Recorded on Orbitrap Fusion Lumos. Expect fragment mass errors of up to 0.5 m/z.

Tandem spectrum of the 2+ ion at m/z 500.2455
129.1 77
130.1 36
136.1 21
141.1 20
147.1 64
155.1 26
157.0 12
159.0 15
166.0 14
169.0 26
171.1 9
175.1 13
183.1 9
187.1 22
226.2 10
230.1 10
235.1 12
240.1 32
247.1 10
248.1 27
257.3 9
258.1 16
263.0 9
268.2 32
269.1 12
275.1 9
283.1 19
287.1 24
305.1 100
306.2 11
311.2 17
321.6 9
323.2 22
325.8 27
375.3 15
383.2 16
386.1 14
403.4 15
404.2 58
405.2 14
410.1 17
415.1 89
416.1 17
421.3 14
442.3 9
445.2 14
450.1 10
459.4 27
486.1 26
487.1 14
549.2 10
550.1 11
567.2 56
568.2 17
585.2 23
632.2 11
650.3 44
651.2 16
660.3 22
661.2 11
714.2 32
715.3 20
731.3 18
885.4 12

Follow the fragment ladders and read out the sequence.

The 2+ precursor ion, m/z 500.2455, has neutral mass 998.476 Da.

y ladder, read from the C-terminal end, beginning with water plus a proton (19.018):
y1 147.1: +128.1 = K/Q
y2 248.1: +101.0 = T
y3 305.1: +57.0 = G
y4 404.2: +99.1 = V
y5 567.2: +163.0 = Y
y6 714.2: +147.0 = a mass that would fit F, or M(+15.99)
How far from the last y ion to MH+? 285.3 = a mass that would fit E + R, or V + W

So far the sequence reads [285.3][147.0]YVGT(K/Q), with masses in place of the unread parts.

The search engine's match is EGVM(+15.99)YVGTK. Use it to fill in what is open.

285.3 = EGV (calculated 285.132)
147.0 = M(+15.99) (calculated 147.035)
Total: 998.474 Da calculated, 998.476 Da from the precursor.

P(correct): 0.99
Peak labels: y1-H2O+ 129.1; Imm-Y 136.1; y1+ 147.1; a2+ 159.0; b2-H2O+ 169.0; b2+ 187.1; y2-H2O+ 230.1; y2+ 248.1; a3+ 258.1; b3-H2O+ 268.2; y3-H2O+ 287.1; y3+ 305.1; y4+ 404.2; y4+ 13C 405.2; b4-H2O+ 415.1; b4-H2O+ 13C 416.1; y5+ 567.2; y5+ 13C 568.2; y6+ 714.2